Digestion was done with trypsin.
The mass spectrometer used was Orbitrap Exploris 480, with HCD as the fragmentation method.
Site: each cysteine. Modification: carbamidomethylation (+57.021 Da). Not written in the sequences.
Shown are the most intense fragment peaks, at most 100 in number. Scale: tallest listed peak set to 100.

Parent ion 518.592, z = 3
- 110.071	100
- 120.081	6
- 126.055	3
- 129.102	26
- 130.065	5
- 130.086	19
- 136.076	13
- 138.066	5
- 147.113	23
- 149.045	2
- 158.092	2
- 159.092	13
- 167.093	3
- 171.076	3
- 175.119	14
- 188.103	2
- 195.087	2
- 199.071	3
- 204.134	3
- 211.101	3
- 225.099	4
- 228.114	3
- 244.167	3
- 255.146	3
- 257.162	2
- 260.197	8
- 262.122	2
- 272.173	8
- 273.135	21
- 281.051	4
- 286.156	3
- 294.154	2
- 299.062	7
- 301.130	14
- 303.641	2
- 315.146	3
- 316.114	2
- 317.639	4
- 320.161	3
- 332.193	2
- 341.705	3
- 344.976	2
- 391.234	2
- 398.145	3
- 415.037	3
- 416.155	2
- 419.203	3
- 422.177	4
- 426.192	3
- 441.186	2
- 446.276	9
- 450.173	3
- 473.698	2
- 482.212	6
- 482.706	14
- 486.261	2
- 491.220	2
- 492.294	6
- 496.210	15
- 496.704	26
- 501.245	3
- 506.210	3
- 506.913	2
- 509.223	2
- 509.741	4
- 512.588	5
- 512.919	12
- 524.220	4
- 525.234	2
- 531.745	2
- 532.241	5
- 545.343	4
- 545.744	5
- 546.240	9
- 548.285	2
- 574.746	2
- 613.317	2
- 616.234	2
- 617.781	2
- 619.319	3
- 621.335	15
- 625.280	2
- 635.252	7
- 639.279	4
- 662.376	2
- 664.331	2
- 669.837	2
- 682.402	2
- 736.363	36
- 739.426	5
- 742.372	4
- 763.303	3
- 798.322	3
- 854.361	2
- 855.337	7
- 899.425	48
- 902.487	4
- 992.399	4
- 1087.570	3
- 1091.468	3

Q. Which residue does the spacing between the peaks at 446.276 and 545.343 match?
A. The gap equals 99.067 and corresponds to valine (V), which has a residue mass of 99.068.

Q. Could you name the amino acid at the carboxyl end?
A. Residue: lysine (K).

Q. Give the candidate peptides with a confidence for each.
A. {"QSGGHGQYGHVWIK": "99%"}

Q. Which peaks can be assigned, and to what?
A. 110.07 = immonium H, 129.10 = y1-H2O, 130.09 = y1-NH3, 136.08 = immonium Y, 147.11 = y1, 159.09 = immonium W, 167.09 = int. GH-CO, 188.10 = a2, 195.09 = int. GH, 199.07 = b2-NH3, 225.10 = b5-H2O 2+, 260.20 = y2, 286.16 = int. VW, 294.15 = int. GHV, 317.64 = b7-H2O 2+, 341.71 = y5 2+, 446.28 = y3, 450.17 = b5-NH3, 496.21 = b10-H2O 2+, 496.70 = b10-NH3 2+, 506.21 = b6-H2O, 512.59 = prec-H2O 3+, 512.92 = prec-NH3 3+, 524.22 = b6, 545.34 = y4, 545.74 = b11-H2O 2+, 546.24 = b11-NH3 2+, 635.25 = b7-NH3, 639.28 = b12-NH3 2+, 669.84 = y12 2+, 682.40 = y5, 739.43 = y6, 798.32 = b8-NH3, 854.36 = b9-H2O, 855.34 = b9-NH3, 902.49 = y7, 992.40 = b10-NH3, 1087.57 = y9, 1091.47 = b11-NH3

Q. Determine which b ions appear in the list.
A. b6.